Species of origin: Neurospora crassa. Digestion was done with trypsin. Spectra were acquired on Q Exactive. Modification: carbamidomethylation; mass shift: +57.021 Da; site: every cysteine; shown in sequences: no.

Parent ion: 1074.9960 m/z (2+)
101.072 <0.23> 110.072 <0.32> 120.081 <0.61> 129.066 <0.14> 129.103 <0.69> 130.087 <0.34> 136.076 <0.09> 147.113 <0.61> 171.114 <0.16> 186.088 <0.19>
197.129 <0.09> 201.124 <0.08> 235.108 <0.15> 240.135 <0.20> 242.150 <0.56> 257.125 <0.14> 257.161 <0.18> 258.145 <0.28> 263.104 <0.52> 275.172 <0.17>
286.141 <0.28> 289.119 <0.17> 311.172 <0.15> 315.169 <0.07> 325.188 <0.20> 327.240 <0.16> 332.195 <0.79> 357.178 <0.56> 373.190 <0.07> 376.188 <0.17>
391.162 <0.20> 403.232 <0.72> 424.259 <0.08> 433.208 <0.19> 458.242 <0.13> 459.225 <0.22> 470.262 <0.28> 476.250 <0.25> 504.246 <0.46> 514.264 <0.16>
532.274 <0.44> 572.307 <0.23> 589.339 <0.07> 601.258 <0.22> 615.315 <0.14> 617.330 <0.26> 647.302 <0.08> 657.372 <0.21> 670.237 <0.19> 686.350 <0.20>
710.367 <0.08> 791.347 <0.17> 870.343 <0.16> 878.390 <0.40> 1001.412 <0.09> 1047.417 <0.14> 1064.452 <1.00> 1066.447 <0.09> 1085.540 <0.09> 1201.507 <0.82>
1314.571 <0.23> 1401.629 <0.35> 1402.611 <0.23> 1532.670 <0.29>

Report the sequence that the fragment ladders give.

Given a precursor m/z of 1074.9960 and a charge of 2+, the neutral mass equals 2147.977 Da.

From a start of water plus a proton (19.018), the y ions read from the C-terminal end:
y1 147.113: +128.095 = K
y2 275.172: +128.059 = Q
y3 332.195: +57.023 = G
y4 403.232: +71.037 = A
y5 532.274: +129.042 = E
y6 647.302: +115.028 = D
y8 791.347: +144.045 = perhaps G + S (order unknown)
y9 878.390: +87.043 = S
y 1064.452: +186.062 = perhaps W, or A + D, or E + G (order unknown)
y 1201.507: +137.055 = H
y 1401.629: +200.122 = perhaps L/I + S, or T + V (order unknown)
y 1532.670: +131.041 = M
What is left from the last y ion to MH+: 616.31 = a gap, left open

The b ions, taken from the N-terminus, build up from a proton (1.007):
b2 263.104: +262.097 = perhaps D + F, or M + M (order unknown)
b3 376.188: +113.084 = L/I
b4 433.208: +57.020 = G
b5 504.246: +71.038 = A
b6 617.330: +113.084 = L/I
b 1085.540: +468.210 = a gap, left open

The steps fix <gap 262.097>LGALM<gap 200.122>H<gap 186.062>S<gap 144.045>DEAGQK, where a mass stands for residues that they leave open. L = Leu or Ile.

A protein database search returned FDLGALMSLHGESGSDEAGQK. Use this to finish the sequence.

- FD: calculated 262.095, observed 262.097
- SL: calculated 200.116, observed 200.122
- GE: calculated 186.064, observed 186.062
- GS: calculated 144.053, observed 144.045
The whole peptide comes to 2147.979 Da, against 2147.977 measured.

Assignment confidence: confident
Fragment matches:
101.072,imm(Q)
110.072,imm(H)
120.081,imm(F)
129.066,internal GA
129.103,y1-H2O+
130.087,y1-NH3+
147.113,y1+
171.114,internal LG
186.088,internal GQ
201.124,internal SL
235.108,a2+
242.150,internal LGA
257.125,internal AGQ
257.161,y2-H2O+
258.145,y2-NH3+
263.104,b2+
275.172,y2+
286.141,internal DLG
315.169,y3-NH3+
332.195,y3+
357.178,internal DLGA
373.190,internal GALM
376.188,b3+
403.232,y4+
433.208,b4+
476.250,a5+
504.246,b5+
514.264,y5-H2O+
532.274,y5+
589.339,a6+
601.258,y12++
617.330,b6+
647.302,y6+
791.347,y8+
878.390,y9+
1047.417,y11-NH3+
1064.452,y11+
1085.540,b10+
1201.507,y12+
1401.629,y14+
1532.670,y15+